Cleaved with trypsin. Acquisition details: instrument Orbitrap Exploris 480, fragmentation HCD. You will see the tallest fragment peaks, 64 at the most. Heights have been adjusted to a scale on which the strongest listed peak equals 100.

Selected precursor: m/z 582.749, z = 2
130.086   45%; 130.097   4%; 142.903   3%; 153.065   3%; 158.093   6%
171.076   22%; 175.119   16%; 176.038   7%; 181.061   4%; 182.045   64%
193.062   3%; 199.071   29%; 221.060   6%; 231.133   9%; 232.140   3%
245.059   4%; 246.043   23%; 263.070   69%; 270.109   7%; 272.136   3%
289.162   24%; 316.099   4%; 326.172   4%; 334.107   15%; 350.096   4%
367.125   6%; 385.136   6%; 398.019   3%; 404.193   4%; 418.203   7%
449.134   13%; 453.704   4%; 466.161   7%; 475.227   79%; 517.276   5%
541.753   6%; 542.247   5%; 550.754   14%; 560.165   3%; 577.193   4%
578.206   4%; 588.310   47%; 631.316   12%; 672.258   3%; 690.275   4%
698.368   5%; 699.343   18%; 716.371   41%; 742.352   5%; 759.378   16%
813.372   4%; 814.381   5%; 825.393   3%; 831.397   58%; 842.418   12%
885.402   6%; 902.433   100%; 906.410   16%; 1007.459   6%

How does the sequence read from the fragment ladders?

The precursor ion at m/z 582.749 carries charge 2+, so its neutral mass is 1163.483 Da.

y ladder, starting at 19.018 for water plus a proton, read from the C-terminus:
y1 175.119: +156.101 = R
y2 232.140: +57.021 = G
y3 289.162: +57.022 = G
y4 418.203: +129.041 = E
y5 475.227: +57.024 = G
y6 588.310: +113.083 = L/I
y7 716.371: +128.061 = Q
y8 831.397: +115.026 = D
y9 902.433: +71.036 = A
Subtract the last y ion from the whole peptide (MH+): 262.06 = a gap that could be D + M(+15.99)

b ladder from the N-terminus, baseline proton = 1.007:
b2 263.070: +262.063 = a gap that could be D + M(+15.99), or M + M
b3 334.107: +71.037 = A
b4 449.134: +115.027 = D
b5 577.193: +128.059 = Q
b6 690.275: +113.082 = L/I

These steps get as far as <gap 262.063>ADQLGEGGR, leaving the gaps open. I and L are not distinguished.

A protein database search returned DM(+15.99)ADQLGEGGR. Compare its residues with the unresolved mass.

262.063: DM(+15.99), 262.062 by calculation
Total: 1163.488 Da calculated, 1163.483 Da from the precursor.

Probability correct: 0.99
Labelled peaks: {"y1-NH3": 158.09, "y1": 175.12, "b2-CH4SO": 199.07, "y2": 232.14, "b2-H2O": 245.06, "b2": 263.07, "b3-CH4SO": 270.11, "y3-NH3": 272.14, "y3": 289.16, "b3-H2O": 316.10, "b3": 334.11, "b4-CH4SO": 385.14, "y4": 418.20, "b4": 449.13, "y5": 475.23, "precursor-CH4SO^2+": 550.75, "b5-NH3": 560.17, "b5": 577.19, "y6": 588.31, "b6": 690.28, "y7-NH3": 699.34, "y7": 716.37, "y8": 831.40, "y9-NH3": 885.40, "y9": 902.43}